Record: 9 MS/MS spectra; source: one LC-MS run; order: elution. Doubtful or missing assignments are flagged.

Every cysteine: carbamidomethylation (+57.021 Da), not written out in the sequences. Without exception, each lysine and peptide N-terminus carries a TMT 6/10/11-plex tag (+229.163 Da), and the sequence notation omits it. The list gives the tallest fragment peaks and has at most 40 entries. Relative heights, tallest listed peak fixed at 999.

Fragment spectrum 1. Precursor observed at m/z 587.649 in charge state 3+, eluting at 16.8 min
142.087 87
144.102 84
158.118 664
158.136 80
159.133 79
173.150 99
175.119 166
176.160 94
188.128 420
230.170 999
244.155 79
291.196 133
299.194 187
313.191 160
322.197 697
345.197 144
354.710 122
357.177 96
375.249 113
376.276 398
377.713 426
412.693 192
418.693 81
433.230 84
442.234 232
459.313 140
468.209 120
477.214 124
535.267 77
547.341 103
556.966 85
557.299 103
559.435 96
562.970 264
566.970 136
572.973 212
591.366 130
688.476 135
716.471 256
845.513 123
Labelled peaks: 376.276 y1 +K, 591.366 y4 +GGT, 377.713 b2++ +KE(ca), 442.234 b3++ +E, 459.313 y2-H2O, 433.230 b3-H2O++, 559.435 a1, 230.170 tag ion
Match: KEEESAGGTK with a calcium ion in place of two protons (+37.947 Da) (unlocalised)
Estimated confidence: 40%
Could also be: nothing close

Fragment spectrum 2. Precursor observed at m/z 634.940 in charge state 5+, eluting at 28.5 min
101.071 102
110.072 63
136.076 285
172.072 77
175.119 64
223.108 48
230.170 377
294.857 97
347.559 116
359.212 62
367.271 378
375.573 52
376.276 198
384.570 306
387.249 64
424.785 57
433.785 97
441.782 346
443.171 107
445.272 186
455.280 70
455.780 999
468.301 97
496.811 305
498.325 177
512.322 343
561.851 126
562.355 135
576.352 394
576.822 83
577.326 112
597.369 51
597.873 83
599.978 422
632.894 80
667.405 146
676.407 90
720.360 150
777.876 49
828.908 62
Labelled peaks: 376.276 y1 +K, 367.271 y2++ +K, 424.785 y3++ +D, 468.301 y4++ +S, 496.811 y5++ +G, 576.822 y6++ +C, 720.360 y9++ +GDD, 777.876 y10++ +D, 359.212 b1 +E, 387.249 b3++ +KG, 455.780 b4++ +H, 512.322 b5++ +I, 576.352 b6++ +Q, 384.570 b6+++, 632.894 b7++ +L, 676.407 b8++ +S, 667.405 b8-H2O++, 101.071 imm. Q, 110.072 imm. H, 136.076 imm. Y, 230.170 tag ion, 577.326 y6++ isotope
Match: EKGHIQLSYTDGDDCGSDKK via the M+1 peak
Estimated confidence: 99%
Could also be: nothing close
Modified residues: only the fixed ones | Elemental formula: C124[13C]16H225N31[15N]4O45S | From protein: Cation-independent mannose-6-phosphate receptor (Igf2r, Q07113) | Organism: Mus musculus

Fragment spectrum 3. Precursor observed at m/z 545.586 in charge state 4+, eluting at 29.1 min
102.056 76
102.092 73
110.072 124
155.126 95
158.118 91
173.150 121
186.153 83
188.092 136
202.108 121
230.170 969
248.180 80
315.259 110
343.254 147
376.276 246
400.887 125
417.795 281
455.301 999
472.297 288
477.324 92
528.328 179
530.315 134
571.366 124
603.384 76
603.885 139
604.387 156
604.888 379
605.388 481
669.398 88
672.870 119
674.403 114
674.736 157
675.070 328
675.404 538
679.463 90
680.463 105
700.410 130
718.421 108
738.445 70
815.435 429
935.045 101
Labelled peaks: 376.276 y1 +K, 477.324 y2 +T, 417.795 y3++ +K, 455.301 y6+++ +KGD, 343.254 b1 +L, 472.297 b2 +E, 571.366 b3 +V, 700.410 b4 +E, 815.435 b5 +N(deam), 672.870 b8++ +KGD, 315.259 a1, 530.315 int N(deam)KG, 102.056 imm. E, 230.170 tag ion
Match: LEVEN(deam)KGDKTK via the M+1 peak
Estimated confidence: 90%
Could also be: nothing close
Modified residues: deamidation on N5 | Elemental formula: C85[13C]16H172N18[15N]4O29 | From protein: Myomesin-1 (Myom1, Q62234) | Organism: Mus musculus

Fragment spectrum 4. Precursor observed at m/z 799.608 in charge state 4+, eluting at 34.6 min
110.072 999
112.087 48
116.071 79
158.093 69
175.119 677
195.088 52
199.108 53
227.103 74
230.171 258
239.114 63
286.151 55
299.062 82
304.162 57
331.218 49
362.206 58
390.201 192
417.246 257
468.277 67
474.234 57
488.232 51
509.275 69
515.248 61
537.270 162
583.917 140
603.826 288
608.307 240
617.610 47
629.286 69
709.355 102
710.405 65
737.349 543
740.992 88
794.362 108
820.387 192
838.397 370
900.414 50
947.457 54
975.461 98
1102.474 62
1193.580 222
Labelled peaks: 175.119 y1 +R, 304.162 y2 +E, 417.246 y3 +L, 390.201 b1 +C, 537.270 b2 +F, 608.307 b3 +A, 737.349 b4 +E, 838.397 b5 +T, 975.461 b6 +H, 488.232 b6++, 740.992 b17+++, 158.093 y1-NH3, 286.151 y2-H2O, 515.248 y4-NH3, 629.286 y5-NH3, 900.414 y8-H2O, 820.387 b5-H2O, 1102.474 b17-NH3++, 362.206 a1, 509.275 a2, 709.355 a4, 947.457 a6, 239.114 int TH, 110.072 imm. H, 112.087 imm. R-NH3, 230.171 tag ion
Match: CFAETHPECLQHVAVSSGSGQNDLER with a calcium ion in place of two protons (+37.947 Da); the site is not settled
Estimated confidence: 40%
Could also be: nothing close

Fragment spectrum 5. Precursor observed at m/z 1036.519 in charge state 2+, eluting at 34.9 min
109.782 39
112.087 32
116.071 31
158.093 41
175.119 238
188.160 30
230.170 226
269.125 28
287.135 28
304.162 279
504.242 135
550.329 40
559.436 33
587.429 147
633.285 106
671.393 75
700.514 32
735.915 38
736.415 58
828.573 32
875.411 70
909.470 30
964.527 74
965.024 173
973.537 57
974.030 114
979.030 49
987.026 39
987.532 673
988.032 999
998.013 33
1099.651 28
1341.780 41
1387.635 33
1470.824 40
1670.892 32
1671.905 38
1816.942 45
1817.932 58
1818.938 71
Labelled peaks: 175.119 y1 +R, 304.162 y2 +E, 504.242 y4 +AE, 633.285 y5 +E, 875.411 y7 +LE, 158.093 y1-NH3, 287.135 y2-NH3, 112.087 imm. R-NH3, 230.170 tag ion
Match: CRRVQ(deam)HELEEAEER via the M+1 peak
Estimated confidence: 55%
Could also be: CRRVQHELEEAEER via the M+2 peak, 20%

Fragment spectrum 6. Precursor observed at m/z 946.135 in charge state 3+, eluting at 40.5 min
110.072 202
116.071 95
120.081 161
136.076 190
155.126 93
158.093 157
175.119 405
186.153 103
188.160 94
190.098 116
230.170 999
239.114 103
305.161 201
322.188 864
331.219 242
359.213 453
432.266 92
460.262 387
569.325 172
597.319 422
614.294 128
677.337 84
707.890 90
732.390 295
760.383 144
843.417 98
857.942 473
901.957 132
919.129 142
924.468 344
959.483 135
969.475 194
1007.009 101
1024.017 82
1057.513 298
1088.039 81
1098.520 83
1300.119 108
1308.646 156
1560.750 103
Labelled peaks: 175.119 y1 +R, 322.188 y2 +F, 614.294 y4 +YE, 969.475 y7 +NQI, 1098.520 y8 +E, 857.942 y11++ +KCV, 359.213 b1 +E, 460.262 b2 +T, 597.319 b3 +H, 760.383 b4 +Y, 158.093 y1-NH3, 305.161 y2-NH3, 843.417 b5-CH4SO, 1057.513 b7-CH4SO, 331.219 a1, 432.266 a2, 569.325 a3, 732.390 a4, 924.468 precursor-CH4SO+++, 239.114 int TH, 110.072 imm. H, 120.081 imm. F, 136.076 imm. Y, 230.170 tag ion
Match: ETHYM(ox)VDKCVENQIYEFR via the M+1 peak
Estimated confidence: 99%
Could also be: nothing close
Modified residues: oxidation on M5 | Elemental formula: C119[13C]8H193N29[15N]2O38S2 | From protein: Titin (Ttn, A2ASS6) | Organism: Mus musculus

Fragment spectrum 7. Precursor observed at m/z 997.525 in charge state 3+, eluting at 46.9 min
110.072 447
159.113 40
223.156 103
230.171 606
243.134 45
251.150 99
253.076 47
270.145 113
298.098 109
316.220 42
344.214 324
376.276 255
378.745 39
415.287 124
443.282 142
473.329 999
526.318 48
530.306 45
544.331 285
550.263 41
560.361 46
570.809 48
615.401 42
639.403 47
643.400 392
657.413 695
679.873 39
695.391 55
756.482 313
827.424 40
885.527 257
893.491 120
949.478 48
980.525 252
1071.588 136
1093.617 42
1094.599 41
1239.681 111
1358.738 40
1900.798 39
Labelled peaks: -
Match: no peptide assigned

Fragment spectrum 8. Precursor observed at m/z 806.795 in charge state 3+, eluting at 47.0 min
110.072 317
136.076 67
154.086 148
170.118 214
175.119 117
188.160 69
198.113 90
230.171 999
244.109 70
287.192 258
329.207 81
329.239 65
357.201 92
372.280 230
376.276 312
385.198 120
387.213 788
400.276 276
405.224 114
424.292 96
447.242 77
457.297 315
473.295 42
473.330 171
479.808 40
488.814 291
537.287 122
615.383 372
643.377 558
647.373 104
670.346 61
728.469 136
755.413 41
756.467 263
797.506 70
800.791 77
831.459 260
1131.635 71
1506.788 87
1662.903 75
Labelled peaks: 376.276 y1 +K, 424.292 y3++ +KN, 488.814 y4++ +E, 831.459 y11++, 287.192 b1 +G, 400.276 b2 +I, 457.297 b3 +G, 643.377 b4 +W, 756.467 b5 +I, 473.295 y2-NH3, 479.808 y4-H2O++, 372.280 a2, 615.383 a4, 728.469 a5, 800.791 precursor-NH3+++, 230.171 tag ion
Match: GIGWIPSGSLEDEKNK via the M+1 peak
Estimated confidence: 99%
Could also be: nothing close
Modified residues: only the fixed ones | Elemental formula: C100[13C]12H180N23[15N]3O32 | From protein: Nebulin (Neb, A0A571BF58) | Organism: Mus musculus

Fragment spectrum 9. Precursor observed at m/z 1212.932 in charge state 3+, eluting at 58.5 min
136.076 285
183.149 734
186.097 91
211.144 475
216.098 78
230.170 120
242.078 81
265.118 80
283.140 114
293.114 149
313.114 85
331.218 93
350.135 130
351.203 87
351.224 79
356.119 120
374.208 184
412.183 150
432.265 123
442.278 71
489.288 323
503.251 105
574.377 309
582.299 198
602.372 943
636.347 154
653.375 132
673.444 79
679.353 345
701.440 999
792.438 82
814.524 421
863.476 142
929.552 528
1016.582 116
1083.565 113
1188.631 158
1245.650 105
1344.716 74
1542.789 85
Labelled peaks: 331.218 b1 +T, 701.440 b5, 1542.789 b13-NH3, 673.444 a5, 230.170 tag ion
Match: TSLVASQDCTPLGSNM(ox)SDQEQLLNVENQRR via the M+1 peak
Estimated confidence: 40%
Could also be: TSLVASQDCTP(ox)LGSNMSDQEQLLNVENQRR via the M+1 peak, 5%

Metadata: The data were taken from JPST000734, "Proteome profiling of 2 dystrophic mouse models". Sample from Mus musculus. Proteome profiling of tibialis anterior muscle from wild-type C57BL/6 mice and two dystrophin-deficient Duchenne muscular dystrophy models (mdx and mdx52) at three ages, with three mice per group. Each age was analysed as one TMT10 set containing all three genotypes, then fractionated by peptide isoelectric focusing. Sample details: strain: C57BL/6 background; material: tibialis anterior muscle; health: mixed: healthy and Duchenne muscular dystrophy models; time: 16 weeks of age; multiplexed genotypes: wild type, mdx, mdx52 (3 mice each); fraction: IEF fraction 69. The peptides come from proteins digested with trypsin. Tandem mass spectra were obtained on Q Exactive by means of HCD fragmentation.